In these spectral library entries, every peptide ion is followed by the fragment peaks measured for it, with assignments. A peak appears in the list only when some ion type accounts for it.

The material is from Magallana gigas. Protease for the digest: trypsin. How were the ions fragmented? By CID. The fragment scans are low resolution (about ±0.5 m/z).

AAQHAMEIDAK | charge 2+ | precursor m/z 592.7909
200.17 6 <y2-H2O>; 218.25 39 <y2>; 333.24 11 <y3>; 380.28 10 <a4>; 408.18 12 <b4>;
446.34 18 <y4>; 457.97 27 <y8^2+>; 479.30 24 <b5>; 512.83 23 <y9-H2O^2+>; 521.78 10 <y9^2+>;
557.44 16 <y10^2+ or y5-H2O>; 575.41 68 <y5>; 576.47 7 <y5 M+1>; 610.39 11 <b6>; 706.42 34 <y6>;
707.50 8 <y6 M+1>; 739.41 23 <b7>; 740.34 7 <b7 M+1>; 777.40 45 <y7>; 778.43 12 <y7 M+1>;
852.37 22 <b8>; 914.52 50 <y8>; 915.57 15 <y8 M+1>; 967.39 100 <b9>; 968.44 38 <b9 M+1>;
1038.51 15 <b10>
Reliability: 99%

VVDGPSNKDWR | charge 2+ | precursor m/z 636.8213
344.31 3 <y2-NH3>; 361.27 98 <y2>; 362.30 6 <y2 M+1>; 480.45 27 <y8^2+>; 537.95 9 <y9^2+>;
604.34 3 <y4>; 627.69 9 <parent-H2O^2+>; 894.45 9 <b9-H2O>; 902.57 3 <y7>; 912.47 100 <b9>;
913.59 15 <b9 M+1>; 959.54 3 <y8>; 1074.54 3 <y9>
Reliability: 99%

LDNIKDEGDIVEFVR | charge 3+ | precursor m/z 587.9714
421.37 31 <y3>; 500.72 15 <b9^2+>; 548.52 16 <b10-H2O^2+>; 550.39 100 <y4>; 557.37 44 <b10^2+>;
598.09 9 <b11-H2O^2+>; 606.84 25 <b11^2+>; 649.42 82 <y5>; 653.89 13 <y11^2+>; 671.33 18 <b12^2+>;
745.09 14 <b13^2+>; 762.40 8 <y6>; 767.54 33 <y13^2+>; 794.46 8 <b14^2+>; 1000.44 27 <b9>;
1113.56 22 <b10>
Reliability: 99%

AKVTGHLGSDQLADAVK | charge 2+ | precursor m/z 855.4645
317.27 11 <y3>; 594.44 19 <b6>; 689.56 16 <b7-H2O>; 697.64 18 <b14^2+ or y14-H2O^2+>; 706.68 27 <y14^2+>;
707.54 46 <b7>; 708.56 10 <b7 M+1>; 726.39 9 <y7-H2O>; 727.47 18 <y7-NH3>; 733.13 47 <b15^2+>;
744.49 22 <y7>; 756.22 44 <y15^2+>; 764.66 13 <b8>; 782.69 100 <b16^2+>; 846.49 36 <parent-H2O^2+>;
946.54 12 <y9>; 966.50 41 <b10>; 967.56 15 <b10 M+1>; 1003.56 70 <y10>; 1004.57 20 <y10 M+1>;
1116.60 34 <y11>; 1117.63 12 <y11 M+1>; 1207.68 10 <b12>; 1253.60 17 <y12>; 1278.64 12 <b13>;
1310.67 19 <y13>; 1311.76 8 <y13 M+1>; 1393.65 37 <b14>; 1394.65 21 <b14 M+1>; 1411.68 17 <y14>;
1412.68 8 <y14 M+1>; 1464.73 9 <b15>
Reliability: 99%